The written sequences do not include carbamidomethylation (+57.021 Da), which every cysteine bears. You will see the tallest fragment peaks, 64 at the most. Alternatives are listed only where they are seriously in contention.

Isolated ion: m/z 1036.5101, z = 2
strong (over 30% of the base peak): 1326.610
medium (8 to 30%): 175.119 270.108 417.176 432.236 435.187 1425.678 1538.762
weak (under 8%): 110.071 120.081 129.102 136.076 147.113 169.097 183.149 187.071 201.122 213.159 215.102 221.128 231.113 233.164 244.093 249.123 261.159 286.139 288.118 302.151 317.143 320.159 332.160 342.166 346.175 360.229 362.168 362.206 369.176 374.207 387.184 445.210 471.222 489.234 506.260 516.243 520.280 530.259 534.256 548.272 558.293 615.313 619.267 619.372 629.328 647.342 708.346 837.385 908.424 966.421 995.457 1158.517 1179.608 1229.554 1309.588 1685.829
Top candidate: VDATFIVPAYSAEFEAWR
Conf.: secure
Share of listed intensity explained: 82% | Order not fixed by the main ion series: V1-D2, F14-E15, A16-W17
Fragment ions:
120.081  Imm-F
136.076  Imm-Y
169.097  int. PA
175.119  y1
187.071  int. DA
213.159  int. IV
215.102  b2
221.128  int. TF-CO
231.113  int. TF-H2O
233.164  int. FI-CO
249.123  int. TF
261.159  int. FI
270.108  int. DAT-H2O
286.139  b3
288.118  int. DAT
302.151  int. ATF-H2O
320.159  int. ATF
332.160  int. PAY
360.229  int. FIV
362.206  int. TFI
369.176  b4-H2O
387.184  b4
432.236  y3
435.187  int. DATF
506.260  a5
516.243  b5-H2O
534.256  b5
619.267  int. PAYSAE
629.328  b6-H2O
647.342  b6
708.346  y5
837.385  y6
908.424  y7
995.457  y8
1158.517  y9
1229.554  y10
1309.588  y11-NH3
1326.610  y11
1425.678  y12
1538.762  y13
1685.829  y14

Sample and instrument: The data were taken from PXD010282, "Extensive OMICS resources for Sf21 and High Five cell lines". The study's record names Spodoptera frugiperda and Trichoplusia ni. The peptides result from digestion with trypsin. Where isotope peaks gave a fragment's charge, it was converted to its singly charged m/z.